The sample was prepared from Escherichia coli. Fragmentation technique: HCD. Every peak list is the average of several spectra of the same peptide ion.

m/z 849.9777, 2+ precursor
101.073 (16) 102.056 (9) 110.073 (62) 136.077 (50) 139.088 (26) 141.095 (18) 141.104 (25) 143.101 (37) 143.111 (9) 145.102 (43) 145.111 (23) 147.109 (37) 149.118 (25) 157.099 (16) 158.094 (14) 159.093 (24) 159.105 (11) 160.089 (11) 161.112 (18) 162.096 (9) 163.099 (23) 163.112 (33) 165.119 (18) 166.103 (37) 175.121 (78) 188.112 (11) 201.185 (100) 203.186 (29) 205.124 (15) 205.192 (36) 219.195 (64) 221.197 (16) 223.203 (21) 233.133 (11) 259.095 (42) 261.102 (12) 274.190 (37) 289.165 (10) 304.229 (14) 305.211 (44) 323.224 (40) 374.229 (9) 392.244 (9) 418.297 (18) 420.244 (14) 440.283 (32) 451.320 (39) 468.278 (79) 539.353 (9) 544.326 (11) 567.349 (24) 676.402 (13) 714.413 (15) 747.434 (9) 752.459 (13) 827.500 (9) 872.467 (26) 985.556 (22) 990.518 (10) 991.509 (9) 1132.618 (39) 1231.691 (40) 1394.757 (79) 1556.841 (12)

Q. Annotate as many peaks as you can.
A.
101.073  imm Q
102.056  imm E
136.077  imm Y
158.094  y1-NH3
175.121  y1
274.190  y2
305.211  whole tag
440.283  a1
468.278  b1
539.353  a2
567.349  b2
714.413  b3
827.500  b4
872.467  y8
985.556  y9
1132.618  y10
1231.691  y11

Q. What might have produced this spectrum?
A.
1. [iTRAQ8plex]-YVFLGGNQLEVR, probability 99%

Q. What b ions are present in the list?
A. b1, b2, b3 and b4.

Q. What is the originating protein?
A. tRNA 5-methylaminomethyl-2-thiouridine biosynthesis bifunctional protein MnmC (mnmC, P77182), residues 40 to 51.

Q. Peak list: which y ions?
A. y1, y2, y8, y9, y10 and y11.